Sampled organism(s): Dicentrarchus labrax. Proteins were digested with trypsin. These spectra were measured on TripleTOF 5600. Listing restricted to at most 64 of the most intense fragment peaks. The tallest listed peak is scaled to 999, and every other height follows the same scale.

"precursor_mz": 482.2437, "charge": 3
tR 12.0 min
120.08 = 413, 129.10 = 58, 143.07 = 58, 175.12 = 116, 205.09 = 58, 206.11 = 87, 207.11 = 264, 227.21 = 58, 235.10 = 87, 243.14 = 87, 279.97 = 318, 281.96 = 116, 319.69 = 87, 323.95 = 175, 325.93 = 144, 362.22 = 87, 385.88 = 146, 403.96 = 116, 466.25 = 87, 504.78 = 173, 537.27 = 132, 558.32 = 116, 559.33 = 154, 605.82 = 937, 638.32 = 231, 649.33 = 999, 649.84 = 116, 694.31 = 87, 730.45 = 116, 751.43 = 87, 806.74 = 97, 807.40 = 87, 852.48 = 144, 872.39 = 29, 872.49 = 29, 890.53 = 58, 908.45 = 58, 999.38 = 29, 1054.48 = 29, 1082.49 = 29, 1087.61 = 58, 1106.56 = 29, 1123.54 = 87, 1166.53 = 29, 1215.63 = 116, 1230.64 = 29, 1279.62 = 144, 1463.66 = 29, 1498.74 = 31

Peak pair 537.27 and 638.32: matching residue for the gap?
With a residue mass of 101.05, threonine (T) matches the gap of 101.05.

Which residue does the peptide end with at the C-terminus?
R, that is, arginine.

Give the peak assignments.
175.12	y1
537.27	y4
638.32	y5
504.78	y8^2
605.82	y10^2
649.33	y11^2
694.31	b6
807.40	b7
908.45	b8
1106.56	y9-NH3
1279.62	y11-H2O
207.11	a2
120.08	F immonium

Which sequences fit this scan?
FSSDRTITQYAR (99%)